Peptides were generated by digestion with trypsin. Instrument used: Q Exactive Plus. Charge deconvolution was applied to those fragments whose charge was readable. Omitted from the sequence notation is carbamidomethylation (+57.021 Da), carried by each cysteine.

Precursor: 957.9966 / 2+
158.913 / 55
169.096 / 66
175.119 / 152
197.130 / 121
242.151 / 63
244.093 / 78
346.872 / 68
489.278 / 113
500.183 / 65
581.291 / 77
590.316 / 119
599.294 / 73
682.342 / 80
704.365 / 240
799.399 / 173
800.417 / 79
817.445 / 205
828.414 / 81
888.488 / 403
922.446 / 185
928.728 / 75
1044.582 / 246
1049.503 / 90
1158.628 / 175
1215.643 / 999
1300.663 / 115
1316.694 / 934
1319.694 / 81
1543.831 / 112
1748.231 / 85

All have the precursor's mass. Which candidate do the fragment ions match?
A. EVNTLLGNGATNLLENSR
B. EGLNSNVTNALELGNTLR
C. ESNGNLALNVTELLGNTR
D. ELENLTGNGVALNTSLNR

The answer is ELENLTGNGVALNTSLNR, option D. A count of matched b and y ions gives 1 for A, 1 for B, 2 for C and 12 for D.

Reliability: secure
Peak annotations: [(175.119, "y1"), (244.093, "int EN"), (489.278, "y4"), (581.291, "b5-H2O"), (590.316, "y5"), (599.294, "b5"), (682.342, "b6-H2O"), (704.365, "y6"), (800.417, "y7-NH3"), (817.445, "y7"), (828.414, "y16-NH3^2"), (888.488, "y8"), (1044.582, "y10"), (1158.628, "y11"), (1215.643, "y12"), (1316.694, "y13"), (1543.831, "y15")]